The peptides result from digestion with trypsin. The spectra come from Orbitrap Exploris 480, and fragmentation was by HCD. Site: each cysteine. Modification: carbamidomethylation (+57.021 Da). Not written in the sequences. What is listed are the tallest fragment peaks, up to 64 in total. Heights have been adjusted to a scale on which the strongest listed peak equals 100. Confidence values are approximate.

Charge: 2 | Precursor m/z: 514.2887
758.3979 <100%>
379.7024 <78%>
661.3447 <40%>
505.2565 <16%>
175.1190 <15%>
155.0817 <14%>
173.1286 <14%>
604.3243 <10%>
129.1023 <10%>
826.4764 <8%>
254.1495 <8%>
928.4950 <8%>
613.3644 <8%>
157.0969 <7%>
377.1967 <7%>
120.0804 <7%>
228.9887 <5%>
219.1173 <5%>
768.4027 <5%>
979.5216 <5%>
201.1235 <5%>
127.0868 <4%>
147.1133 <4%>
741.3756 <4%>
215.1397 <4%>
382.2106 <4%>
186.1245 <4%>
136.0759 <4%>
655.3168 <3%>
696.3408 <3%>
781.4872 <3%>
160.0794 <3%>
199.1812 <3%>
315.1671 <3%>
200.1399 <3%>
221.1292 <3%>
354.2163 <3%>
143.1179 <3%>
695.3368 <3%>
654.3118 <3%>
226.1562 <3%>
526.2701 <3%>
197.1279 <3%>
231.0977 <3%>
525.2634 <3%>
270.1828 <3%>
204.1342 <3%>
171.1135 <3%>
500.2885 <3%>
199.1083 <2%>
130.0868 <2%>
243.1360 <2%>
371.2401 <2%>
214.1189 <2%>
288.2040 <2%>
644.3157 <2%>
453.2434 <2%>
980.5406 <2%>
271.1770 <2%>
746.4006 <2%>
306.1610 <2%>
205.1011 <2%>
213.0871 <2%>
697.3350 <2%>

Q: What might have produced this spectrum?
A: VGLPGVQAMR
Match probability: 99%
Lower-ranked matches: none

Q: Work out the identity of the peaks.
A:
127.0868,int(PG-CO)
129.1023,a2
143.1179,int(GL-CO)
155.0817,int(PG)
157.0969,b2
171.1135,int(GL)
175.1190,y1
254.1495,int(PGV)
270.1828,b3
306.1610,y2
377.1967,y3
379.7024,y7++
382.2106,int(PGVQ)
453.2434,int(PGVQA)
505.2565,y4
604.3243,y5
644.3157,y6-NH3
661.3447,y6
741.3756,y7-NH3
758.3979,y7
928.4950,y9

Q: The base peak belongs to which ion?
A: m/z: 758.3979 | Ion: y7 | Description: the last 7 residues (PGVQAMR), charge 1+

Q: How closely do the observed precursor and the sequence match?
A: By calculation the m/z is 514.2895, which means an error of -1.5 ppm.

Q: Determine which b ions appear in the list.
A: b2 and b3.

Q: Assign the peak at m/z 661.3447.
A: For m/z 661.3447, the assignment is y6: the last 6 residues (GVQAMR), charge 1+.